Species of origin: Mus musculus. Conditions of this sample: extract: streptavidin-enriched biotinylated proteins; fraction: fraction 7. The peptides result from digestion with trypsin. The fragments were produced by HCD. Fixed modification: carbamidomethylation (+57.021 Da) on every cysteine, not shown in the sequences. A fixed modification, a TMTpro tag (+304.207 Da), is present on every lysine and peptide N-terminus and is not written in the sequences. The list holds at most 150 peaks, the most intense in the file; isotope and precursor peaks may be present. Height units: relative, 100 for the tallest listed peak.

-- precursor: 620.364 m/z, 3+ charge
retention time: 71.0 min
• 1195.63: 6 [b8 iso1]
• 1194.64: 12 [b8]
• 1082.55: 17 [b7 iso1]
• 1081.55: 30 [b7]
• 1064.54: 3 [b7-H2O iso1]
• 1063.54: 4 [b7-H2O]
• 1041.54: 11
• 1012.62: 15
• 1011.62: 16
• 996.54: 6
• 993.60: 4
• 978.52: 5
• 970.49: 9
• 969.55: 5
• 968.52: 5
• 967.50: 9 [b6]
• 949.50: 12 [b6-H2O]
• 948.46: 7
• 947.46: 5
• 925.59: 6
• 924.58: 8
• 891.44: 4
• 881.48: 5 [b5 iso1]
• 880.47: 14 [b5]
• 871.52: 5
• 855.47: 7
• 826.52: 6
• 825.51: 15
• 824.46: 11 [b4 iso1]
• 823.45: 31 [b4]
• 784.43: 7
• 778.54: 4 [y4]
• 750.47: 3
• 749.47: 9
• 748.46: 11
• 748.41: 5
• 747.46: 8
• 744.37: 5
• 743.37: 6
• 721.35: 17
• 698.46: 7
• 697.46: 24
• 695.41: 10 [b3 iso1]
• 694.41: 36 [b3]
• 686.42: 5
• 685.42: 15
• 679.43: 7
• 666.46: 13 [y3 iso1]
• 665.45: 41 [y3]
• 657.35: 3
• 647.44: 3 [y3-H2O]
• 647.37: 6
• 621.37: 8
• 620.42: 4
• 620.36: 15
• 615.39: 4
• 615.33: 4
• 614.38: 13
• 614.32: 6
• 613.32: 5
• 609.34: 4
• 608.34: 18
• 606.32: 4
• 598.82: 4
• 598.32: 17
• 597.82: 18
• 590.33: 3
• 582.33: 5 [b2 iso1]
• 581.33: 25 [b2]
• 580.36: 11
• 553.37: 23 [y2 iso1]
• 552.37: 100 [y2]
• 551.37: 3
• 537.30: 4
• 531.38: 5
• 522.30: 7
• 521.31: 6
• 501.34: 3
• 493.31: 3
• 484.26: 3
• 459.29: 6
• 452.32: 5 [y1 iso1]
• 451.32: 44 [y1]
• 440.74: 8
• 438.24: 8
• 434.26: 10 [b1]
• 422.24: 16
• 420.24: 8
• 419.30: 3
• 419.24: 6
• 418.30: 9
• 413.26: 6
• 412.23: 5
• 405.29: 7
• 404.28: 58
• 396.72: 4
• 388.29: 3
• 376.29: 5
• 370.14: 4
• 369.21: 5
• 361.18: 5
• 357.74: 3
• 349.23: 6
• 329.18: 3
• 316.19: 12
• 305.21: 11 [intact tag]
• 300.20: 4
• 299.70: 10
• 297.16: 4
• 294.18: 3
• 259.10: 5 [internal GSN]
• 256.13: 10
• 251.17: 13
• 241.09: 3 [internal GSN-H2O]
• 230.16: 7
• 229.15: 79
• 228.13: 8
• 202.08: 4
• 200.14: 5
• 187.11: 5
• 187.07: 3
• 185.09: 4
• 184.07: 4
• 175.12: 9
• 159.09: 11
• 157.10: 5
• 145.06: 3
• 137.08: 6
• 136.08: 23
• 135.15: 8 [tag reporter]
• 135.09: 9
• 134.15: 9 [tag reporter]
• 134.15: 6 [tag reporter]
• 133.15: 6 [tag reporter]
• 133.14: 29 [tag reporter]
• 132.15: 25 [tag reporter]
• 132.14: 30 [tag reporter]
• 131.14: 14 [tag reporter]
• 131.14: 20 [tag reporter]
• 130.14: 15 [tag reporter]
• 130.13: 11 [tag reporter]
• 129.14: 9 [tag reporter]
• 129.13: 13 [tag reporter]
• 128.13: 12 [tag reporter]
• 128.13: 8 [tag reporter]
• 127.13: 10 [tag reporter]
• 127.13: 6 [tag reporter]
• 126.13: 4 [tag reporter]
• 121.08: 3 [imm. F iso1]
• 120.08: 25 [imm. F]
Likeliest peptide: EFLEGSNLITK (very strong, 99%)
Modifications: only the fixed ones; Chemical formula: C72[13C]14H141N15[15N]4O25; Theoretical neutral mass: 1858.0697 Da; Explained intensity: 47%; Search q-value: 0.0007; Protein match: SLIT-ROBO Rho GTPase-activating protein 1 (Srgap1, Q91Z69); Organism: Mus musculus; Precursor neutral mass: 1858.070 Da; Order not shown by the fragments: none